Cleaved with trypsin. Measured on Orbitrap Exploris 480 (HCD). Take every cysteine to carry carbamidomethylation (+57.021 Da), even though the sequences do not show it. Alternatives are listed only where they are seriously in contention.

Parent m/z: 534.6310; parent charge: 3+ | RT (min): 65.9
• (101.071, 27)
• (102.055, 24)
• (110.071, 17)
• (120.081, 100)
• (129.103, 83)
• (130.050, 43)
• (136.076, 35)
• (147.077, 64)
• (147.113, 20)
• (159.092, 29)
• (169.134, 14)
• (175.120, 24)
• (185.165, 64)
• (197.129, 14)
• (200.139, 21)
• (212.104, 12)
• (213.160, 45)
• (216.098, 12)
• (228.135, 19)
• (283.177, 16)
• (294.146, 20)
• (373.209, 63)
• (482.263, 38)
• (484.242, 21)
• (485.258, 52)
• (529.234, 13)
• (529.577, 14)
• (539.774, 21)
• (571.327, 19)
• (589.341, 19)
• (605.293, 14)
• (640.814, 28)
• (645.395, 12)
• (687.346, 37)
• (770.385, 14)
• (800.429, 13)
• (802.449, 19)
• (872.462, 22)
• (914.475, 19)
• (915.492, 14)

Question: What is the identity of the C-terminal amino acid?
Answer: Lysine (K).

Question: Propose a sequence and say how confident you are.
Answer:
1) KYPVTVNLWQPEK - 99%

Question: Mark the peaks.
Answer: 101.071 -> imm. Q; 102.055 -> imm. E; 129.103 -> y1-H2O; 136.076 -> imm. Y; 147.113 -> y1; 159.092 -> imm. W; 373.209 -> y3; 484.242 -> y4-NH3; 571.327 -> b5-H2O; 589.341 -> b5; 687.346 -> y5; 800.429 -> y6; 802.449 -> b7; 914.475 -> y7

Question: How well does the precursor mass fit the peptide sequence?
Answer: By calculation the m/z is 534.6277, which means an error of +6.1 ppm.

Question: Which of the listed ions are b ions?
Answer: b5 and b7.

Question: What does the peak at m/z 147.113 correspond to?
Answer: Assignment for m/z 147.113: y1, i.e. the last residue (K), charge 1+.

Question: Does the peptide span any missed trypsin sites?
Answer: 1 (after K1).